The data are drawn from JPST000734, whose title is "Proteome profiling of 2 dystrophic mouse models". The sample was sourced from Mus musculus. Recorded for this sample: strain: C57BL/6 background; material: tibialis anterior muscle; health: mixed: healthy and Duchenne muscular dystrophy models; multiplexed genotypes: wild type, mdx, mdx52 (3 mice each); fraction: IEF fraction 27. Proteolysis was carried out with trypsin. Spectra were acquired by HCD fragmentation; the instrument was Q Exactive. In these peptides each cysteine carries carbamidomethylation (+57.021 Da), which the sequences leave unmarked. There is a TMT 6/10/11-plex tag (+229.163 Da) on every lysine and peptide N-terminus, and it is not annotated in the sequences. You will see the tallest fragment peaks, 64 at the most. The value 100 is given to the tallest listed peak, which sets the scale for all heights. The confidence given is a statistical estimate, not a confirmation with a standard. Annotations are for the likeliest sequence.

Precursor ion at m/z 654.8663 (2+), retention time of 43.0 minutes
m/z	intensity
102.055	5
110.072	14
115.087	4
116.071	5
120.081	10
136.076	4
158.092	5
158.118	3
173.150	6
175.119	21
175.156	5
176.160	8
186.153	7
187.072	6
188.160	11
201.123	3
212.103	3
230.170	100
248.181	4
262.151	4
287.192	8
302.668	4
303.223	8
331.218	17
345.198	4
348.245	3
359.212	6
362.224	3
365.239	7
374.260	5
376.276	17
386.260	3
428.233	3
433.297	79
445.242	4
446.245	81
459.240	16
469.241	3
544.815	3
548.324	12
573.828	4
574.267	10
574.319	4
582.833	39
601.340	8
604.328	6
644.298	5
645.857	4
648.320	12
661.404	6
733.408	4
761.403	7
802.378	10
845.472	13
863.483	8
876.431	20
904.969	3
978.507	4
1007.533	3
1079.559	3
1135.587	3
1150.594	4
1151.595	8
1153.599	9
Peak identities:
376.276 y1
433.297 y2
548.324 y3
661.404 y4
863.483 y5
978.507 y6
331.218 b1
446.245 b2
648.320 b3
761.403 b4
876.431 b5
845.472 y5-H2O
428.233 b2-H2O
303.223 a1
733.408 a4
645.857 precursor-H2O++
230.170 whole tag
Leading candidate: TDW(ox)LDGK
Match confidence: 90%
Calculated mass: 1307.7127 Da | Precursor mass error: +4.1 ppm | Backbone bonds with an ion: 6 of 6 | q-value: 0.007 | Precursor neutral mass: 1307.718 Da | Order taken from the database: none